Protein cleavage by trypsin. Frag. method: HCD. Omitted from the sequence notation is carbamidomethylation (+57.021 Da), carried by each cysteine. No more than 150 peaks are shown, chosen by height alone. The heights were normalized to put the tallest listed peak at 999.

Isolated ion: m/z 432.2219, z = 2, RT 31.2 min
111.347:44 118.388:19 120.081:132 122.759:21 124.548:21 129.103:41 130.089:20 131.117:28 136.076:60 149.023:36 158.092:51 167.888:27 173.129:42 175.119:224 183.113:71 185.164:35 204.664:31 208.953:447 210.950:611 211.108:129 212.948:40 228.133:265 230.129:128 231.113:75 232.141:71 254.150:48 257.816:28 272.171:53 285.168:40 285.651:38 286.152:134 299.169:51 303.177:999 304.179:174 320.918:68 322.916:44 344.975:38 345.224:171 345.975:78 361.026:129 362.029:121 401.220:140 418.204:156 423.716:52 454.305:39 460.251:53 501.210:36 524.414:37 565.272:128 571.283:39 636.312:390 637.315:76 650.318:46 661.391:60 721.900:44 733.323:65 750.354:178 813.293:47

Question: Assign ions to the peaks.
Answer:
| m/z | ion |
|---|---|
| 303.18 | y2 |
| 636.31 | y5 |
| 228.13 | b2 |
| 175.12 | y1 |
| 750.35 | y6 |
| 304.18 | y2 iso1 |
| 418.20 | y3 |
| 286.15 | y2-NH3 |
| 120.08 | Imm-F |
| 211.11 | b2-NH3 |
| 565.27 | y4 |
| 637.32 | y5 iso1 |
| 733.32 | y6-NH3 |
| 158.09 | y1-NH3 |
| 299.17 | b3 |
| 285.17 | y2-H2O |

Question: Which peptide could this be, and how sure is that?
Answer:
* LNAFDQR | secure, 99%

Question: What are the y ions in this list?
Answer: y1, y2, y3, y4, y5 and y6.

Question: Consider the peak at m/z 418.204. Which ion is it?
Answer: The ion observed at m/z 418.204 is y3. It represents the last 3 residues (DQR), charge 1+.

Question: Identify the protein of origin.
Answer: Small subunit processome component 20 homolog (UTP20, O75691), residues 1433 to 1439.